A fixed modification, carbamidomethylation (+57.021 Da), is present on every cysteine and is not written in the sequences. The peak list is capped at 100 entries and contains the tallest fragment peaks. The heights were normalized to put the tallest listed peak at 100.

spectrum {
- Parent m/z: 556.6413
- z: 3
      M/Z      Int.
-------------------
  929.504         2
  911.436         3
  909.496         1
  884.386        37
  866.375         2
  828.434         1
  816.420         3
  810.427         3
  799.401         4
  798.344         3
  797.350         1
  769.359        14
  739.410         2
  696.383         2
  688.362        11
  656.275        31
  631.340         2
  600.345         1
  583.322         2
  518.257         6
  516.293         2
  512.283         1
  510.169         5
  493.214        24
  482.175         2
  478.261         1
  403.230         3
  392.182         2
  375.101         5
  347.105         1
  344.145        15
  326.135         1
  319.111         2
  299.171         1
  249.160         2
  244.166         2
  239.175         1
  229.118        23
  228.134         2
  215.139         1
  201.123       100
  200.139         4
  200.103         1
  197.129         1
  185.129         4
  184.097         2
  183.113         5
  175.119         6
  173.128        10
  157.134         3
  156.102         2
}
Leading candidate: IAQQAAK(+27.99)LQGIDLDR (40%); alternatively other (60%)
Ion assignments: a2 157.134, y1 175.119, b2 185.129, y3 403.230, b5 512.283, y4 518.257, b6 583.322, y5 631.340, y6 688.362, b7 739.410, y7-NH3 799.401, y7 816.420, y8 929.504

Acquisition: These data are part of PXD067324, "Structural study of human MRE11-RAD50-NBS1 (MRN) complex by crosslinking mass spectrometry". The sample analysed here came from Homo sapiens. Conditions of this sample: material: purified recombinant MRN complex with ATM and DNA; strain: Expi293F (expression host); treatment: BS3 crosslinking with 80 bp dsDNA, ATP and ATM; extract: in-gel trypsin digest. Digestion protease: trypsin. Run on Orbitrap Exploris 480. Fragment peaks have been charge-reduced to 1+ wherever their charge could be determined.